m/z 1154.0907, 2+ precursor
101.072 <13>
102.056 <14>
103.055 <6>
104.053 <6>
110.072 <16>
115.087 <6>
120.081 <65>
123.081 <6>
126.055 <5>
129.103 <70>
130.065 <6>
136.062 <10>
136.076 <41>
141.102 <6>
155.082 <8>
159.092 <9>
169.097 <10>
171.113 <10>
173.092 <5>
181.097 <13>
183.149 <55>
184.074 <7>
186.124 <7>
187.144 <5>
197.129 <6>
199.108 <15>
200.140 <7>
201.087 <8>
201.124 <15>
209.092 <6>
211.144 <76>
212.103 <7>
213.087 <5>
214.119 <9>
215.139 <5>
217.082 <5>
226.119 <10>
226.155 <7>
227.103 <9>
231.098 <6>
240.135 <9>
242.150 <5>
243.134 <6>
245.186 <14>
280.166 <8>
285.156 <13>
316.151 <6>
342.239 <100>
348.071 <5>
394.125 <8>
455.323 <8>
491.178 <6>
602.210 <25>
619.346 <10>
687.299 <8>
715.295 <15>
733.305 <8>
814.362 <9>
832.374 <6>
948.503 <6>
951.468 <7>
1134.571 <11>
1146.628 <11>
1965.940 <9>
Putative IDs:
1. EPYDDIVGETVEKTEFIPLL 90%
Chemical formula: C106H163N21O36
Theoretical neutral mass: 2306.1570 Da
Share of listed intensity explained: 39%
Bonds covered: 6 of 19
Neutral mass: 2306.167 Da
Stretches of unproven order: E1-P2, Y3-I6, G8-F16
Peak annotations:
a1	102.056
immonium F	120.081
immonium Y	136.076
a2	199.108
b2-H2O	209.092
b2	227.103
y2	245.186
y3	342.239
int(YDD)	394.125
y4	455.323
int(PYDD)	491.178
b5-H2O	602.210
b6-H2O	715.295
b6	733.305
b7-H2O	814.362
b7	832.374
b17	1965.940

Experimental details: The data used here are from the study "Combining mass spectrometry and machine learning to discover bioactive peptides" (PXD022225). The sample was obtained from Mus musculus. Sample details: material: brain; strain: C57BL/KS; genotype: Lepr db/+; health: lean control; time: age 15 weeks. Sample preparation did not include digestion with a protease. Fragmentation: HCD.